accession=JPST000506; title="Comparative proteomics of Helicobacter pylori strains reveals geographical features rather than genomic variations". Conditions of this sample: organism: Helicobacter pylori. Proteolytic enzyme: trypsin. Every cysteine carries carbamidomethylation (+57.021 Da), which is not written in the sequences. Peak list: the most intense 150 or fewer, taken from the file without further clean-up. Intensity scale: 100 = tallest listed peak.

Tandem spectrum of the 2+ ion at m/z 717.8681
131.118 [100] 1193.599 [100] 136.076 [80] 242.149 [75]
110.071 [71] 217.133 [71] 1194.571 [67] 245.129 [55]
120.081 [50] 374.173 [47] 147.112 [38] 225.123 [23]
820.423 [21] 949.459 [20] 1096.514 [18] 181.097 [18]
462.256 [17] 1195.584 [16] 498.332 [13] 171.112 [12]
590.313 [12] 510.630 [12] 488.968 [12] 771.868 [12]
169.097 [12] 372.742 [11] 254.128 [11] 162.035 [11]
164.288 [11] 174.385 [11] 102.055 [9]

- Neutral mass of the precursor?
  With 1.00728 as the proton mass, (m/z − 1.00728) × 2 = 1433.722 Da.

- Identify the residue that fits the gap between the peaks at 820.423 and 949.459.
  Gap: 129.036 | Match: glutamate (E) | Residue mass: 129.043

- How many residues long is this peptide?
  Residues: 12.

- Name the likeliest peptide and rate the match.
  * IQPFEMVQESVK	secure, 99%

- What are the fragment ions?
  - y10, 1193.599
- b2, 242.149
- immonium F, 120.081
- internal-PFE, 374.173
- y1, 147.112
- b2-NH3, 225.123
- y7, 820.423
- y8, 949.459
- y9, 1096.514
- y4, 462.256
- y5, 590.313
- immonium E, 102.055

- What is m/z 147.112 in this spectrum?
  The peak at m/z 147.112 is the ion y1, which here means the last residue (K), charge 1+.

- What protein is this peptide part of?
  Oxygen-independent coproporphyrinogen III oxidase (hemN, O25376, Helicobacter pylori), residues 187 to 198.